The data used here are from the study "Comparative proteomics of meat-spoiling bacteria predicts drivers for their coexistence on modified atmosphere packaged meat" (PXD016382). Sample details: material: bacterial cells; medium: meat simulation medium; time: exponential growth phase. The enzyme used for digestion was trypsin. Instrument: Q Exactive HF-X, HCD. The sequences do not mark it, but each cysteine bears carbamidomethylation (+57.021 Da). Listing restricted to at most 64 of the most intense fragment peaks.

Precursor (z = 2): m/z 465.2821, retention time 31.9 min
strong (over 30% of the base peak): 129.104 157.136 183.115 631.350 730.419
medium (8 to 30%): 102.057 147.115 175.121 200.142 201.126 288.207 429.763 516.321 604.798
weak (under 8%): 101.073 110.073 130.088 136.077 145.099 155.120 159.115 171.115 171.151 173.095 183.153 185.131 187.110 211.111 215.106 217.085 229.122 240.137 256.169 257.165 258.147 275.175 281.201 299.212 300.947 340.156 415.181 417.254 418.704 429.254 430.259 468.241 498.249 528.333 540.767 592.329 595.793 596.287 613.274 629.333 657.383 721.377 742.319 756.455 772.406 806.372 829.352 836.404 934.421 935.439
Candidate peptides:
- AKVDVEIR, probability 99%
Modified residues: none
Chemical formula: C40H72N12O13
Matched intensity: 37%
Bond coverage: 7 of 7
Species: Carnobacterium divergens
Measured neutral mass: 928.550 Da
Fragment matches: 175.121 [y1]; 288.207 [y2]; 417.254 [y3]; 516.321 [y4]; 631.350 [y5]; 730.419 [y6]; 429.763 [y7^2]; 200.142 [b2]; 299.212 [b3]; 183.115 [b2-17]; 281.201 [b3-18]; 102.057 [Imm-E]